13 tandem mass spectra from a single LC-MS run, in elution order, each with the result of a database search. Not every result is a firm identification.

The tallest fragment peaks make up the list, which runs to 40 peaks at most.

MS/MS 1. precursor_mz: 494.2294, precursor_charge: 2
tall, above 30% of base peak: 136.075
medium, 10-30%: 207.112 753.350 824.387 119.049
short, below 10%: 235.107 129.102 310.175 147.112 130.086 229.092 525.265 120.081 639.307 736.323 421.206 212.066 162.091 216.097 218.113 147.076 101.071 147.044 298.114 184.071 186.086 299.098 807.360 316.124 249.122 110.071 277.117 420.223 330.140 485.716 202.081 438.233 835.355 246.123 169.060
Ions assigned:
136.075 → immonium Y
207.112 → a2
753.350 → y6
824.387 → y7
235.107 → b2
129.102 → y1-H2O
310.175 → y2
147.112 → y1
130.086 → y1-NH3
229.092 → int NN
525.265 → y4
639.307 → y5
736.323 → y6-NH3
421.206 → y3-NH3
216.097 → int SQ
101.071 → immonium Q
298.114 → int NNS-H2O
184.071 → int NS-H2O
186.086 → int AN
807.360 → y7-NH3
316.124 → int NNS
420.223 → y3-H2O
330.140 → int NSQ
485.716 → parent-NH3^2
202.081 → int NS
438.233 → y3
Sequence: YANNSQYK
Probability: 0.99
Monoisotopic mass: 986.4458 Da; Error: -1.5 ppm; Protein's organism: Brugia malayi; Measured neutral mass: 986.444 Da

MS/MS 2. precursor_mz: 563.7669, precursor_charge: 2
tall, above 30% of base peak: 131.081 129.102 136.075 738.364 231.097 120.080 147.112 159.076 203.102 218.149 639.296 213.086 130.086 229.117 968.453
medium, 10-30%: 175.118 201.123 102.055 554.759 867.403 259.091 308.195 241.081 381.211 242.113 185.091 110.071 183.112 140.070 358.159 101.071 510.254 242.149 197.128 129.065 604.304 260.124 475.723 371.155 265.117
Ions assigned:
131.081 → a2
129.102 → y1-H2O
136.075 → immonium Y
738.364 → y6
231.097 → int TE
147.112 → y1
159.076 → b2
203.102 → int TE-CO
218.149 → y2
639.296 → y5
213.086 → int TE-H2O
130.086 → y1-NH3
229.117 → int EV
968.453 → y8
201.123 → y2-NH3
102.055 → immonium E
554.759 → parent-H2O^2
867.403 → y7
259.091 → int EE
241.081 → int EE-H2O
381.211 → y3
242.113 → b3-H2O
358.159 → int EVE
510.254 → y4
260.124 → b3
475.723 → y8-H2O^2
371.155 → b4-H2O
Sequence: SATEVEEYAK
Probability: 0.99
Monoisotopic mass: 1125.5190 Da; Error: +0.2 ppm; Protein's organism: Brugia malayi; Measured neutral mass: 1125.519 Da

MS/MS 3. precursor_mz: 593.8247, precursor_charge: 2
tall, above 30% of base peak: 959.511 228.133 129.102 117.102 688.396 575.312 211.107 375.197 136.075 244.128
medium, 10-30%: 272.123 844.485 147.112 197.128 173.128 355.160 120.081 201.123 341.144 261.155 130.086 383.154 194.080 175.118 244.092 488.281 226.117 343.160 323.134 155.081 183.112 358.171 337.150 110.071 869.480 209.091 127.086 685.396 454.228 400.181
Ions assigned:
959.511 → y9
228.133 → b2
129.102 → y1-H2O
688.396 → y6
575.312 → y5
211.107 → b2-NH3
375.197 → y3
244.128 → y2-NH3
272.123 → int DGV
844.485 → y8
147.112 → y1
173.128 → int LS-CO
201.123 → int LS
261.155 → y2
130.086 → y1-NH3
383.154 → b4-NH3
244.092 → int QD
488.281 → y4
343.160 → b3
183.112 → int LS-H2O
358.171 → y3-NH3
400.181 → b4
Sequence: VQDGVLSINNK
Probability: 0.99
Monoisotopic mass: 1185.6354 Da; Error: -0.4 ppm; Protein's organism: Brugia malayi; Measured neutral mass: 1185.635 Da

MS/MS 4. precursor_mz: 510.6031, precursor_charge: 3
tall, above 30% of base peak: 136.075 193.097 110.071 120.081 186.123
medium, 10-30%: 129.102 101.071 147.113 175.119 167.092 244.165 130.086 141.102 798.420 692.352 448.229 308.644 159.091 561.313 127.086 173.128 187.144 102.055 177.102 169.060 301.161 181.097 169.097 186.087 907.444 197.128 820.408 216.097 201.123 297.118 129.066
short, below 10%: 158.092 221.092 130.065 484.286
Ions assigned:
136.075 → immonium Y
110.071 → immonium H
186.123 → a2
129.102 → y1-H2O
101.071 → immonium Q
147.113 → y1
130.086 → y1-NH3
692.352 → b12^2
102.055 → immonium E
484.286 → y4
Sequence: NVEGQELLYHSIK
Probability: 0.60
Next best: something else [0.40]
Measured neutral mass: 1528.787 Da

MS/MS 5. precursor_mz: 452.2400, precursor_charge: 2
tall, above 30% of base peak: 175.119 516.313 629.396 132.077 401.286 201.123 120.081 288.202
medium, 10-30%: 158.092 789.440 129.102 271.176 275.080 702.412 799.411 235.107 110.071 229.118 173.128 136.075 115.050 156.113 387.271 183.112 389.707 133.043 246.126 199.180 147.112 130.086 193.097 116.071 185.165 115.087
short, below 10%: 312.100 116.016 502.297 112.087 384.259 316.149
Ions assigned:
175.119 → y1
516.313 → y4
629.396 → y5
401.286 → y3
201.123 → int LD-CO
288.202 → y2
158.092 → y1-NH3
271.176 → y2-NH3
275.080 → b2
229.118 → int LD
133.043 → immonium C(cam)
112.087 → immonium R-NH3
384.259 → y3-NH3
Sequence: NC(+57.02)LDLLR
Probability: 0.99
Monoisotopic mass: 902.4644 Da; Error: +1.2 ppm; Measured neutral mass: 902.465 Da

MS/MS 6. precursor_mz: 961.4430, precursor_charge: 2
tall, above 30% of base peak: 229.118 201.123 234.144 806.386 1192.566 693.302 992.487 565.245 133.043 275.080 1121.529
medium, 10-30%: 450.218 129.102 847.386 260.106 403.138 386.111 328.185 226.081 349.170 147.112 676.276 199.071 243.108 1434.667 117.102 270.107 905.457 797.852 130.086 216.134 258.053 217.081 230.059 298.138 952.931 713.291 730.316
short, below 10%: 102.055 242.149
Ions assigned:
229.118 → b2
201.123 → a2
234.144 → y2
806.386 → y7
1192.566 → y11
693.302 → y6
992.487 → y9
565.245 → y5
133.043 → immonium C(cam)
275.080 → int C(+57.02)N
1121.529 → y10
450.218 → y4
129.102 → y1-H2O
847.386 → y15^2
260.106 → int VC(+57.02)
403.138 → int C(+57.02)NQ
328.185 → b3
349.170 → y3
147.112 → y1
676.276 → y6-NH3
199.071 → int ES-H2O
243.108 → int NQ
1434.667 → y13
905.457 → y8
797.852 → y14^2
130.086 → y1-NH3
216.134 → y2-H2O
217.081 → int ES
952.931 → parent-NH3^2
713.291 → b6-NH3
730.316 → b6
102.055 → immonium E
242.149 → int IQ
Sequence: VEVC(+57.02)NQAESVIQDTDSK
Probability: 0.99
Monoisotopic mass: 1920.8735 Da; Error: -1.1 ppm; Measured neutral mass: 1920.871 Da

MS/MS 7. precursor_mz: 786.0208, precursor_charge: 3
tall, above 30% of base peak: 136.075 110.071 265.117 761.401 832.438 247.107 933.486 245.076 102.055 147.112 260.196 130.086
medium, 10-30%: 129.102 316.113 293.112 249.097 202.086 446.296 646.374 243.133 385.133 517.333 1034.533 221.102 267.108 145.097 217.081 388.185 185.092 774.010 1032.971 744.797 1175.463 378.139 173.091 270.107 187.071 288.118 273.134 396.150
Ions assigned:
136.075 → immonium Y
110.071 → immonium H
265.117 → a2
761.401 → y7
832.438 → y8
933.486 → y9
245.076 → int DE
102.055 → a1
147.112 → y1
260.196 → y2
130.086 → y1-NH3
129.102 → y1-H2O
316.113 → int ADE
293.112 → b2
249.097 → int EH-H2O
446.296 → y4
646.374 → y6
243.133 → int LE
517.333 → y5
1034.533 → y10
267.108 → int EH
145.097 → int TA-CO
217.081 → int DE-CO
388.185 → b3-H2O
1175.463 → b9-H2O
378.139 → int EEH-H2O
173.091 → int TA
270.107 → int TAD-H2O
187.071 → int AD
288.118 → int TAD
396.150 → int EEH
Sequence: EYLEEHYNDETTADEASVLK
Probability: 0.99
Monoisotopic mass: 2355.0390 Da; Error: +0.7 ppm; Protein's organism: Brugia malayi; Measured neutral mass: 2355.041 Da

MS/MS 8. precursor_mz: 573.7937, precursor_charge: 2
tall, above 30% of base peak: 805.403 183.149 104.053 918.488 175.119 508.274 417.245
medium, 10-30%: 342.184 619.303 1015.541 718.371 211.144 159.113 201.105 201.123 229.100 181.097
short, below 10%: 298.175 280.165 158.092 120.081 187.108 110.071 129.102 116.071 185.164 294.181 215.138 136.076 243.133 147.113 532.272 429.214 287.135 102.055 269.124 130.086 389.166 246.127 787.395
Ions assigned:
805.403 → y7
183.149 → int PI-CO
104.053 → immonium M
918.488 → y8
175.119 → y1
508.274 → y9^2
417.245 → y3
342.184 → b3
619.303 → y5
1015.541 → y9
718.371 → y6
211.144 → int PI
159.113 → int SV-CO
201.105 → a2
201.123 → int IS
229.100 → b2
298.175 → int PIS
280.165 → int PIS-H2O
158.092 → y1-NH3
187.108 → int SV
215.138 → int LE-CO
243.133 → int LE
532.272 → y4
429.214 → b4
287.135 → y2-NH3
102.055 → immonium E
389.166 → int SVSD
787.395 → y7-H2O
Sequence: MPISVSDLER
Probability: 0.99
Monoisotopic mass: 1145.5751 Da; Error: -1.9 ppm; Measured neutral mass: 1145.573 Da

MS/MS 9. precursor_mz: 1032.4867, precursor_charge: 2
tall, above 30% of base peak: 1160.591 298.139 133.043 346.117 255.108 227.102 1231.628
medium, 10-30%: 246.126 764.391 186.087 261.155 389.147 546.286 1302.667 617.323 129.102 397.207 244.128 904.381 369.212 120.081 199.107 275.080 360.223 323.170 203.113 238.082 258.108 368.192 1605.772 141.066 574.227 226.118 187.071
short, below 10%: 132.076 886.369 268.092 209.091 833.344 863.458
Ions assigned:
1160.591 → y11
298.139 → int APE
133.043 → immonium C(cam)
346.117 → b3
227.102 → int PE
1231.628 → y12
764.391 → y7
186.087 → b2
261.155 → y2
389.147 → int C(+57.02)ID
546.286 → y5
1302.667 → y13
617.323 → y6
129.102 → y1-H2O
397.207 → int PEAV
244.128 → y2-NH3
904.381 → b9
120.081 → immonium F
199.107 → int PE-CO
275.080 → int NC(+57.02)
360.223 → y3
258.108 → int AGE
1605.772 → y16
574.227 → b5
187.071 → int GE
886.369 → b9-H2O
209.091 → int PE-H2O
833.344 → b8
863.458 → y8
Sequence: ANC(+57.02)IDSTAAPEAVFAGEVNK
Probability: 0.99
Monoisotopic mass: 2062.9630 Da; Error: -2.0 ppm; Protein's organism: Brugia malayi; Measured neutral mass: 2062.959 Da

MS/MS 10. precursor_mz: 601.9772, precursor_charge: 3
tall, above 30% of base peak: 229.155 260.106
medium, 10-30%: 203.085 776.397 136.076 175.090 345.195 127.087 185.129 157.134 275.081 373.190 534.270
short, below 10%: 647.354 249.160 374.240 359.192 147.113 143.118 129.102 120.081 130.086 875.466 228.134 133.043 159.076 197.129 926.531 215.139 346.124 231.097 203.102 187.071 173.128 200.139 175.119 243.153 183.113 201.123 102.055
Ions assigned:
776.397 → y7
185.129 → b2
157.134 → a2
275.081 → int C(+57.02)GG
534.270 → y5
647.354 → y6
374.240 → y4
147.113 → y1
129.102 → y1-H2O
130.086 → y1-NH3
875.466 → y8
228.134 → int GGL
133.043 → immonium C(cam)
346.124 → int TED
102.055 → immonium E
Sequence: IALTEDANTVELC(+57.02)GGLK
Probability: 0.90
Monoisotopic mass: 1802.9084 Da; Error: +0.8 ppm; Protein's organism: Brugia malayi; Measured neutral mass: 1802.910 Da

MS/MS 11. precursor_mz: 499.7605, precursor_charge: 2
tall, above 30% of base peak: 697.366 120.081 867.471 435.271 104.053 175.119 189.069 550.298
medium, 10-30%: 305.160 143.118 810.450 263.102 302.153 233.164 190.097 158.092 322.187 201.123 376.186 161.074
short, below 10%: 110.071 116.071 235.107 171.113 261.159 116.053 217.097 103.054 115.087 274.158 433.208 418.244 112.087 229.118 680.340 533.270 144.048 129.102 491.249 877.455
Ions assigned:
697.366 → y5
120.081 → immonium F
867.471 → y7
435.271 → y3
104.053 → immonium M
175.119 → y1
189.069 → b2
550.298 → y4
305.160 → y2-NH3
143.118 → int GI-CO
810.450 → y6
263.102 → int FD
302.153 → b3
233.164 → int IF-CO
158.092 → y1-NH3
322.187 → y2
201.123 → int DL-CO
376.186 → int IFD
161.074 → a2
235.107 → int FD-CO
171.113 → int GI
261.159 → int IF
274.158 → a3
433.208 → int GIFD
418.244 → y3-NH3
112.087 → immonium R-NH3
229.118 → int DL
680.340 → y5-NH3
533.270 → y4-NH3
491.249 → parent-NH3^2
Sequence: MGIFDLFR
Probability: 0.99
Monoisotopic mass: 997.5055 Da; Error: +0.9 ppm; Measured neutral mass: 997.506 Da

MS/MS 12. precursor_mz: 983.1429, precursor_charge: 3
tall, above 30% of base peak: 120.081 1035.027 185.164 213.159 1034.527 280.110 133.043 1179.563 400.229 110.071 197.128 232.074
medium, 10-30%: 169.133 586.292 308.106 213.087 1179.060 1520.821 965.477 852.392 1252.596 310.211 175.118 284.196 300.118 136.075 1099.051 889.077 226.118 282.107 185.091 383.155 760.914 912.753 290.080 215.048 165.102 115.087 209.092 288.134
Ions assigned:
120.081 → immonium F
1035.027 → y18^2+i
185.164 → a2
213.159 → b2
1034.527 → y18^2
280.110 → int C(+57.02)F-CO
133.043 → immonium C(cam)
1179.563 → y20^2+i
400.229 → y3
110.071 → immonium H
197.128 → int PV
232.074 → int AC(+57.02)
169.133 → int PV-CO
586.292 → y5
308.106 → int C(+57.02)F
213.087 → int PD
1179.060 → y20^2
1520.821 → y13
965.477 → y8
852.392 → y7
1252.596 → y21^2
310.211 → int PVL
175.118 → y1
284.196 → b3
300.118 → int PDS
1099.051 → y19^2
226.118 → int PQ
282.107 → int PDS-H2O
185.091 → int PD-CO
760.914 → y13^2
290.080 → int C(+57.02)E
Sequence: VLAC(+57.02)FC(+57.02)EPDSTFPVLFVLHEGEPQR
Probability: 0.99
Monoisotopic mass: 2946.4044 Da; Error: +0.8 ppm; Protein's organism: Brugia malayi; Measured neutral mass: 2946.407 Da

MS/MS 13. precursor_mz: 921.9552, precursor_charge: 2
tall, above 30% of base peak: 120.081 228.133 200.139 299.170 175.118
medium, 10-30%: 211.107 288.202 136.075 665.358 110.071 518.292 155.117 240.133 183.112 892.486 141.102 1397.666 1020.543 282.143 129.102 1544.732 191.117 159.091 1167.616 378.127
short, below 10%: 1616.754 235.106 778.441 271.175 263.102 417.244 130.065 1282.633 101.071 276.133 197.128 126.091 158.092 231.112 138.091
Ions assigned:
120.081 → immonium F
228.133 → b2
200.139 → a2
299.170 → b3
175.118 → y1
211.107 → b2-NH3
288.202 → y2
665.358 → y5
518.292 → y4
892.486 → y7
1397.666 → y11
1020.543 → y8
282.143 → b3-NH3
1544.732 → y12
1167.616 → y9
378.127 → int FDD
235.106 → int FD-CO
778.441 → y6
271.175 → a3
263.102 → int FD
417.244 → y3
1282.633 → y10
101.071 → immonium Q
276.133 → int FQ
158.092 → y1-NH3
Sequence: NLAFDDFQNLFTELR
Probability: 0.99
Monoisotopic mass: 1841.8948 Da; Error: +0.6 ppm; Measured neutral mass: 1841.896 Da

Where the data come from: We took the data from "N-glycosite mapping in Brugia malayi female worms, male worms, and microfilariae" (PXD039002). The sample was prepared from Brugia malayi. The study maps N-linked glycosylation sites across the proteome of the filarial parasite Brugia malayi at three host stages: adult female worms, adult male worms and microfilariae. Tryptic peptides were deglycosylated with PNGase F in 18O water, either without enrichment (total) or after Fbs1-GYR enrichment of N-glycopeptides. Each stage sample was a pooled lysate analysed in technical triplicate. Sample details: material: microfilariae; time: microfilariae; treatment: PNGase F deglycosylation in 18O water; extract: total tryptic peptides (no enrichment). Digested with trypsin. Data were collected with HCD fragmentation on Q Exactive.